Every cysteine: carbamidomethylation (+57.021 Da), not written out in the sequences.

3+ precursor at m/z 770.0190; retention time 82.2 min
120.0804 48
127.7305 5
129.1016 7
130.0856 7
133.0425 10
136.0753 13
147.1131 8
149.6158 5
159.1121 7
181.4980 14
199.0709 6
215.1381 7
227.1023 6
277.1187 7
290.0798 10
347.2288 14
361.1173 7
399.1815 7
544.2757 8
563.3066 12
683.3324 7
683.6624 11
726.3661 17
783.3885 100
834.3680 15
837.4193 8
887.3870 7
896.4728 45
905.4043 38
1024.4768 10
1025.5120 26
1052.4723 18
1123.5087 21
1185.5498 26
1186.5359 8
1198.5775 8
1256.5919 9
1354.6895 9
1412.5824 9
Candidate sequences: {"KNEFEADAFACELGYSESLK": 0.99}
Mods: only the fixed ones | Formula: C101H150N24O36S | Mass error: -0.6 ppm | Taxon: Toxoplasma gondii | Order not fixed by the main ion series: K1-D7, S16-E17, S18-L19
Explained peaks: 120.0804 [imm(F)]; 129.1016 [y1-H2O]; 130.0856 [y1-NH3]; 133.0425 [imm(C(cam))]; 136.0753 [imm(Y)]; 147.1131 [y1]; 277.1187 [EF internal]; 290.0798 [CE internal]; 347.2288 [y3]; 361.1173 [ACE internal]; 563.3066 [y5]; 726.3661 [y6]; 783.3885 [y7]; 834.3680 [b7]; 887.3870 [b8-H2O]; 896.4728 [y8]; 905.4043 [b8]; 1024.4768 [a9]; 1025.5120 [y9]; 1052.4723 [b9]; 1123.5087 [b10]; 1185.5498 [y10]; 1256.5919 [y11]; 1412.5824 [b12]

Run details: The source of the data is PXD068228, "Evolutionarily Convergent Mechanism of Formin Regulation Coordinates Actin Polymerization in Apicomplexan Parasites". The sample originates from Toxoplasma gondii ME49. Sample conditions: strain: ME49; extract: in-gel tryptic digest. For digestion, trypsin was used. Tandem mass spectra were obtained on Orbitrap Eclipse.